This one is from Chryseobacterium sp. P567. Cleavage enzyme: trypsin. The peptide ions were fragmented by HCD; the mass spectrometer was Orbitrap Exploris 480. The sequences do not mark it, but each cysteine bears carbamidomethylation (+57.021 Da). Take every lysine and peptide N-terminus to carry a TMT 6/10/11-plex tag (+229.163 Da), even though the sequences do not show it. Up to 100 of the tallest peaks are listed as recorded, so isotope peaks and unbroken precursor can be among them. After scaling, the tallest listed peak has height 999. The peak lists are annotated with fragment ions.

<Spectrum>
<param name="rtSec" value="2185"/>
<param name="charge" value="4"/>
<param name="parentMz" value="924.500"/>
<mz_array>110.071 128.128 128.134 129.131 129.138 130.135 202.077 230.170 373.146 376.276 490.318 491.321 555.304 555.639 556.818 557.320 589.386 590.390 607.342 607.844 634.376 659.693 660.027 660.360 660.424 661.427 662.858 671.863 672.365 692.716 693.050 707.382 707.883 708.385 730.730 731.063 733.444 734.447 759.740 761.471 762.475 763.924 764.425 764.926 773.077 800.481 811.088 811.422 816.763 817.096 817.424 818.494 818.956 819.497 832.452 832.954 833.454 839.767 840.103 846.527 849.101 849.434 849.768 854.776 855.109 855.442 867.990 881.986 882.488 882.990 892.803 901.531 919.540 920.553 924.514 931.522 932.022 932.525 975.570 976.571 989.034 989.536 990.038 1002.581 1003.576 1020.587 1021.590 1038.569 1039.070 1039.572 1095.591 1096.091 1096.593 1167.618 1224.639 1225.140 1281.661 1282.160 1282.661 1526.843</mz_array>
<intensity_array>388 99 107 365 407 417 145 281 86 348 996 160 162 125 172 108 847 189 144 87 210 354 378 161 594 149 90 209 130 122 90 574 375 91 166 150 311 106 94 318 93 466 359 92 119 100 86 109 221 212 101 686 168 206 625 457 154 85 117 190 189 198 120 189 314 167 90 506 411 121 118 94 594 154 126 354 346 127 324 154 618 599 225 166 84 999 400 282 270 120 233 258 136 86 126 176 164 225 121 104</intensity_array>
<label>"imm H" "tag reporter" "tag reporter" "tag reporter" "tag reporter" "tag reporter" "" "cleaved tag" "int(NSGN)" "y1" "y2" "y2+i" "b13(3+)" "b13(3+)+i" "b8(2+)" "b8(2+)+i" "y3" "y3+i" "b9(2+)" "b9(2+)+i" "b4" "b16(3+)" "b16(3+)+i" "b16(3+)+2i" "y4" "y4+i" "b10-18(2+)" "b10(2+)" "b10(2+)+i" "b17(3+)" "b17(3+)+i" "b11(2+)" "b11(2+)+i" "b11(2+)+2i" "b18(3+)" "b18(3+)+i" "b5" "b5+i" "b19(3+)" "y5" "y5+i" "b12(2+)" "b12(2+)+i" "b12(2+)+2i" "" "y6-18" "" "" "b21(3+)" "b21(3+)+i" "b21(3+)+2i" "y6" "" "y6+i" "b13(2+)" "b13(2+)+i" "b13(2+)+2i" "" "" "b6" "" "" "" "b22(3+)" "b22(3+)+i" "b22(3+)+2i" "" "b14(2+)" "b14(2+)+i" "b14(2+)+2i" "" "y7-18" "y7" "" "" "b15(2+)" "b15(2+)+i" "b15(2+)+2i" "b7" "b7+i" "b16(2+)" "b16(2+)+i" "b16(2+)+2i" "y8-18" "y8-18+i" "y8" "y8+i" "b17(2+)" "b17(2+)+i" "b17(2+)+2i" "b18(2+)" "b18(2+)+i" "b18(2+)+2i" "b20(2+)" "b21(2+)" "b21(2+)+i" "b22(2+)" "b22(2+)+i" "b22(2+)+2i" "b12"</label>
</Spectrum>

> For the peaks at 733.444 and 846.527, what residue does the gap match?
The distance between the peaks is 113.083, which fits the residue mass of leucine or isoleucine (L/I), 113.084.

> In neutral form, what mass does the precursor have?
M = (m/z − 1.00728) × 4 = 3693.971 Da.

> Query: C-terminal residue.
Lysine, K.

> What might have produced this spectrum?
1. GAYLVIEHTEALHVVDVNSGNNITTGTAVNK (confidence 99%)

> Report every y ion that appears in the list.
y1, y2, y3, y4, y5, y6, y7 and y8.

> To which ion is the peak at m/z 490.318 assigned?
It is y2 at m/z 490.318: the last 2 residues (NK), charge 1+.

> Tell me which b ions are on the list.
b4, b5, b6, b7, b8, b9, b10, b11, b12, b13, b14, b15, b16, b17, b18, b19, b20, b21 and b22.

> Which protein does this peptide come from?
Ribonuclease E/G (EG352_20420, A0A1Z3VX04, Chryseobacterium indologenes), residues 310 to 340; number of other genes with the same peptide: 3.